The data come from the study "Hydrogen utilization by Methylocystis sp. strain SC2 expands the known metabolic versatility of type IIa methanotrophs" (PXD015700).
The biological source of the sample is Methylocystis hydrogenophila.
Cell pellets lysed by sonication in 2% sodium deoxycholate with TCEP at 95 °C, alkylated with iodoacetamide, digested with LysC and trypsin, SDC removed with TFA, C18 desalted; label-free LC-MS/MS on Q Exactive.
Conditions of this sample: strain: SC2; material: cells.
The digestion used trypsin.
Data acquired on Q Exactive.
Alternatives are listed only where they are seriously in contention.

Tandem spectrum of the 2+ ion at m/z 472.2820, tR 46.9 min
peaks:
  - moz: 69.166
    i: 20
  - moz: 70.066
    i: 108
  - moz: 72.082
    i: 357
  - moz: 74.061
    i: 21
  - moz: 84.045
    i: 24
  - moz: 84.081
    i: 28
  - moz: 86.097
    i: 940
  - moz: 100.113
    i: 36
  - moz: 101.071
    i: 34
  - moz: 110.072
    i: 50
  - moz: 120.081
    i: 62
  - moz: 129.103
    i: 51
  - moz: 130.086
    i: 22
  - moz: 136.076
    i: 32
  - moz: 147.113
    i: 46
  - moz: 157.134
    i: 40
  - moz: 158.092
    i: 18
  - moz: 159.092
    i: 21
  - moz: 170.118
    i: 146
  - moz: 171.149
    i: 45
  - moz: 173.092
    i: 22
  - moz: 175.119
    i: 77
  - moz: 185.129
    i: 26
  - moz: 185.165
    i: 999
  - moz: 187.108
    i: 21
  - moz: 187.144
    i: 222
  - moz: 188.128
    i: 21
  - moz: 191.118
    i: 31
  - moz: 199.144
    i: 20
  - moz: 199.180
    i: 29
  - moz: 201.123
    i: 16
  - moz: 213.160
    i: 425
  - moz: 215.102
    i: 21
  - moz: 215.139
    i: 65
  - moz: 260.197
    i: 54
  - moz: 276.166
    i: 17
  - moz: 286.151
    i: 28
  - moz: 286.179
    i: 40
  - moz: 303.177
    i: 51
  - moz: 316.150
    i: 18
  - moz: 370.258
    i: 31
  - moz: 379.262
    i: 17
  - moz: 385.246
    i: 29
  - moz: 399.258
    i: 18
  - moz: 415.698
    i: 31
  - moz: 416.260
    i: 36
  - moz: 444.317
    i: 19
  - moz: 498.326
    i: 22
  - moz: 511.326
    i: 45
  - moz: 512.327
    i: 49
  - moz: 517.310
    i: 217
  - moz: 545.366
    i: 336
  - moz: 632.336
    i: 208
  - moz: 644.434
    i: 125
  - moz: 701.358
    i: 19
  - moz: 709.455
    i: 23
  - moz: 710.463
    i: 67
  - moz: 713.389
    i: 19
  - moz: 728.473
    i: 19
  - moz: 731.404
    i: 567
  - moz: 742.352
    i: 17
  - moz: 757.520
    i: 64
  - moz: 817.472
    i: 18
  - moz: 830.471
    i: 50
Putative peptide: LVVDTIGAR
Confidence: 99%
Calculated mass: 942.5498 Da; Mass error: -0.4 ppm; Explained intensity: 70%; Cleavages seen: 7 of 8; Order taken from the database: G7-A8
Matched peaks: 72.082 (imm(V)), 74.061 (imm(T)), 86.097 (imm(L/I)), 158.092 (y1-NH3), 171.149 (internal VV-CO), 175.119 (y1), 185.165 (a2), 187.108 (internal VD-CO), 187.144 (internal TI-CO), 199.144 (internal VV), 213.160 (b2), 215.102 (internal VD), 215.139 (internal TI), 286.151 (y3-NH3), 303.177 (y3), 316.150 (internal VDT), 416.260 (y4), 517.310 (y5), 632.336 (y6), 713.389 (y7-H2O), 731.404 (y7), 830.471 (y8)